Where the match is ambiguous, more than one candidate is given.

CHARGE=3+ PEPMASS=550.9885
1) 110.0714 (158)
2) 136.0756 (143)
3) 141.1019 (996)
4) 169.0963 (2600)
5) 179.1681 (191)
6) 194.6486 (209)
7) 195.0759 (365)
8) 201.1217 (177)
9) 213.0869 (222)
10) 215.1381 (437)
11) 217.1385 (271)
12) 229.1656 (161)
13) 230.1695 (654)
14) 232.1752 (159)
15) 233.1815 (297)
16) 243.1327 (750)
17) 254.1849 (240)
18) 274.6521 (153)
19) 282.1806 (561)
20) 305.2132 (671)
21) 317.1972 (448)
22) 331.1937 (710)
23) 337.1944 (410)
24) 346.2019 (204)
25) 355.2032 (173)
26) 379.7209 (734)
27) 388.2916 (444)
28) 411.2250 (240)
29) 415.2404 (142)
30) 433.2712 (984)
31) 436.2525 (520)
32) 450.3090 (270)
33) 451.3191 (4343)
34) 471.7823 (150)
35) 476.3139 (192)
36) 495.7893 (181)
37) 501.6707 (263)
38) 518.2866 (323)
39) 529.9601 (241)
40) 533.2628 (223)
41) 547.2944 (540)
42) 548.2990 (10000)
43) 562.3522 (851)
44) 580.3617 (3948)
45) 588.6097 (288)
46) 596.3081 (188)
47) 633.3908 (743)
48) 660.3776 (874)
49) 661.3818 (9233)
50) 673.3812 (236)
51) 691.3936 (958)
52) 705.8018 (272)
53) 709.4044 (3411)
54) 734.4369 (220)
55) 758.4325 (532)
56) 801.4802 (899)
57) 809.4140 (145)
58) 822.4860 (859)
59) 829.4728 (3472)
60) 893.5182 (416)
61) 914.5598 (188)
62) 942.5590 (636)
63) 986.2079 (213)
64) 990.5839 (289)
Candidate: [TMTpro]-QDLPALEEK[TMTpro], 0.99
PTMs: a TMTpro tag on the N-terminus and a TMTpro tag on K9; Matched intensity: 81%; Bonds covered: 8 of 8; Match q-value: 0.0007; Protein match: Heat shock 70 kDa protein 4 (HSPA4, P34932); Residues: 186-194; Order taken from the database: none
Peak labels: 141.10 int. PA-CO, 169.10 int. PA, 215.14 int. LE-CO, 243.13 int. LE, 282.18 int. LPA, 305.21 whole tag, 346.20 y3-H2O++, 355.20 y3++, 411.23 int. PALE, 433.27 b1, 451.32 y1, 495.79 y6++, 548.30 b2, 562.35 y2-H2O, 580.36 y2, 633.39 a3, 661.38 b3, 691.39 y3-H2O, 709.40 y3, 758.43 b4, 801.48 a5, 822.49 y4, 829.47 b5, 893.52 y5, 914.56 a6, 942.56 b6, 990.58 y6

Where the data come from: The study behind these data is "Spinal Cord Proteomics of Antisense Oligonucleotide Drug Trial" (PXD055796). Sample species: Homo sapiens. Experimental condition: run type: fraction series; material: spinal cord tissue; extract: high-pH reversed-phase peptide fraction; fraction: 62. Digestion enzyme: trypsin. Acquisition: HCD on Orbitrap Astral.